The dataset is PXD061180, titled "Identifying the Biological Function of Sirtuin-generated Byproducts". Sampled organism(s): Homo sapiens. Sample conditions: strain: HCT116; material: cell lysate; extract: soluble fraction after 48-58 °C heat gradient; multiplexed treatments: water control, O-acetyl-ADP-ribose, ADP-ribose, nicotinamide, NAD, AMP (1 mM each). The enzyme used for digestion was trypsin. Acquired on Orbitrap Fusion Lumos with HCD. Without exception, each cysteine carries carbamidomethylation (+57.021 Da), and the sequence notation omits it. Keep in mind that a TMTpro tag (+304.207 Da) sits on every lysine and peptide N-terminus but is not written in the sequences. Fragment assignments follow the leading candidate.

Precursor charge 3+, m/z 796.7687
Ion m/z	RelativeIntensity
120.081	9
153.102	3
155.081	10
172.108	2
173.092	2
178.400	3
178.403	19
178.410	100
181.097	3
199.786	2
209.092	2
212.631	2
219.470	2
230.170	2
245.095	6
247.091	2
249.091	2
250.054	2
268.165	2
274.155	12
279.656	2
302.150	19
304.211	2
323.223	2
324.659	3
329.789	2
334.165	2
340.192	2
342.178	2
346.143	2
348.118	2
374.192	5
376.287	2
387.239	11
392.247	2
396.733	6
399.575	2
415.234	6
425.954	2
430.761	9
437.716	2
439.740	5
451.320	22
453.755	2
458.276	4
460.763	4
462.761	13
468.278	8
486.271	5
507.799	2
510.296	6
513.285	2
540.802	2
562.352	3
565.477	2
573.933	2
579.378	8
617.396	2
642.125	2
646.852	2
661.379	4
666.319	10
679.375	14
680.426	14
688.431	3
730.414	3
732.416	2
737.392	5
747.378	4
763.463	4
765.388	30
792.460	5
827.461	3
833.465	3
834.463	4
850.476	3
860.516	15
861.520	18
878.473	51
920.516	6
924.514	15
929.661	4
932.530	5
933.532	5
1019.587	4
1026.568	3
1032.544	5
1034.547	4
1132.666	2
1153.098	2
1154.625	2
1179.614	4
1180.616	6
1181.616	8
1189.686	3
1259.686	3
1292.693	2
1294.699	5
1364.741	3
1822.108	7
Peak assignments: 451.32: y1 +K; 579.38: y2 +Q; 680.43: y3 +T; 827.46: y4 +M(+15.99); 924.51: y5 +P; 462.76: y5^2; 513.29: y6^2 +T; 666.32: b3 +CNS; 765.39: b4 +V; 878.47: b5 +L; 1032.54: b7 +PG; 1179.61: b8 +F; 1292.69: b9 +I; 562.35: y2-NH3; 763.46: y4-CH4SO; 860.52: y5-CH4SO; 430.76: y5-CH4SO^2; 453.76: y5-H2O^2; 747.38: b4-H2O; 737.39: a4; 850.48: a5; 268.17: internal LPG; 302.15: internal PGF; 346.14: internal TPM(+15.99); 415.23: internal LPGF; 486.27: internal PGFIA; 120.08: imm(F); 1180.62: b8+i
Candidates:
1. CNSVLPGFIATPM(+15.99)TQK - secure
Theoretical neutral mass: 2387.2838 Da | Matched intensity: 41% | Bonds covered: 12 of 15 | Protein: (3R)-3-hydroxyacyl-CoA dehydrogenase (HSD17B8, Q92506) | Position in protein: 194-209 | Protein's organism: Homo sapiens | Observed mass: 2387.284 Da | Stretches of unproven order: C1-S3, P6-G7